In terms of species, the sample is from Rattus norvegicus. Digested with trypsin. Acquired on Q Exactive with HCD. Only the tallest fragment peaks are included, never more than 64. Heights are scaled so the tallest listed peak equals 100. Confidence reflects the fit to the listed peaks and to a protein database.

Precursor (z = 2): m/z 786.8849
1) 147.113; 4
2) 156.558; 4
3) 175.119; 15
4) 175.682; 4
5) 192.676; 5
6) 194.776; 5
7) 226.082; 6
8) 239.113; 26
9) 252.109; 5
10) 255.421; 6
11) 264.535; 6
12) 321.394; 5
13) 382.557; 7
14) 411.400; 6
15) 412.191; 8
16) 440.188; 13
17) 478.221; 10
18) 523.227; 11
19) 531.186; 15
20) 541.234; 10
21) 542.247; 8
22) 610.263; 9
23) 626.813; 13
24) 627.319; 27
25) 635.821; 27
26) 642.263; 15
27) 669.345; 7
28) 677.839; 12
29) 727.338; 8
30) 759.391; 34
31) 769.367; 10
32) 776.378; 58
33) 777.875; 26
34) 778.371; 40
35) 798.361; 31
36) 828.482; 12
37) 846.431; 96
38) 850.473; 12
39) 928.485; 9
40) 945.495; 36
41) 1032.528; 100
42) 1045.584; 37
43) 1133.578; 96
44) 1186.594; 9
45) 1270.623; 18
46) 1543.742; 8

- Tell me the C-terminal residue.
  Arginine (R)

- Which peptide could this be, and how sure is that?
  * NSTHTSVSPAIESSR | 99%

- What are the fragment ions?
  175.119 y1, 239.113 TH internal, 412.191 a4, 440.188 b4, 478.221 y4, 523.227 b5-H2O, 541.234 b5, 610.263 b6-H2O, 626.813 y12-H2O^2, 627.319 y12-NH3^2, 635.821 y12^2, 677.839 y13-NH3^2, 727.338 b7, 759.391 y7, 777.875 p-H2O^2, 778.371 p-NH3^2, 846.431 y8, 928.485 y9-NH3, 945.495 y9, 1032.528 y10, 1133.578 y11, 1270.623 y12

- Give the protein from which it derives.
  Zinc finger CCCH-type antiviral protein 1 (Zc3hav1, Q8K3Y6), residues 548 to 562.